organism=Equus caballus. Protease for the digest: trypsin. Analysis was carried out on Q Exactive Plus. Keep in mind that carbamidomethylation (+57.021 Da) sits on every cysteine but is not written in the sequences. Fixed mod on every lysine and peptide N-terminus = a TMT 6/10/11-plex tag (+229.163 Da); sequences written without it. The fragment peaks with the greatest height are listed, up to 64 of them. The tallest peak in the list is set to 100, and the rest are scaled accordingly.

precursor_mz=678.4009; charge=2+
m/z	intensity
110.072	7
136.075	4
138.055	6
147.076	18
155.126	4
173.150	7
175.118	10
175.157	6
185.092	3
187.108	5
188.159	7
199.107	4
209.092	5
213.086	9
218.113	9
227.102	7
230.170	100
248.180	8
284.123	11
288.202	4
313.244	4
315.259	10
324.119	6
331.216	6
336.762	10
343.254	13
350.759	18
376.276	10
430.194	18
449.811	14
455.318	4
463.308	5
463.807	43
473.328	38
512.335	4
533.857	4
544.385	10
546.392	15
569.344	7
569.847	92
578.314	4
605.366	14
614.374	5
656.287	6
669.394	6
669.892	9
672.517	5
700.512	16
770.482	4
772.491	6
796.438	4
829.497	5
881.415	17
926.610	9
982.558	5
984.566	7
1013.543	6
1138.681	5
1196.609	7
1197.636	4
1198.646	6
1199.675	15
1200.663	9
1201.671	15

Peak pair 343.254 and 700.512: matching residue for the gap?
The observed gap, 357.258, agrees with the residue mass of lysine (K) with a TMT 6/10/11-plex tag, 357.258.

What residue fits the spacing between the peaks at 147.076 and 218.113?
Gap of 71.037 observed, consistent with residue mass 71.037 for alanine (A).

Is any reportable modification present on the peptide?
No modifications to list.

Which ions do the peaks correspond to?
[(147.076, "y1"), (218.113, "y2"), (430.194, "y4"), (656.287, "y6"), (1013.543, "y7"), (343.254, "b1"), (700.512, "b2"), (926.610, "b4"), (463.807, "b4^2"), (512.335, "b5^2"), (1138.681, "b6"), (569.847, "b6^2"), (605.366, "b7^2"), (315.259, "a1"), (672.517, "a2"), (669.394, "prec-H2O^2"), (669.892, "prec-NH3^2"), (284.123, "int PDA"), (230.170, "cleaved tag")]

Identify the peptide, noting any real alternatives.
LKPEPDAQ
Chance of being right: 0.95

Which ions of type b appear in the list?
b1, b2, b4, b5, b6 and b7.

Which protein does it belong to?
Albumin (ALB, P35747), residues 139 to 146 (shared; other genes: 1).

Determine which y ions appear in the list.
y1, y2, y4, y6 and y7.

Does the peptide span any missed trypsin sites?
No site was missed.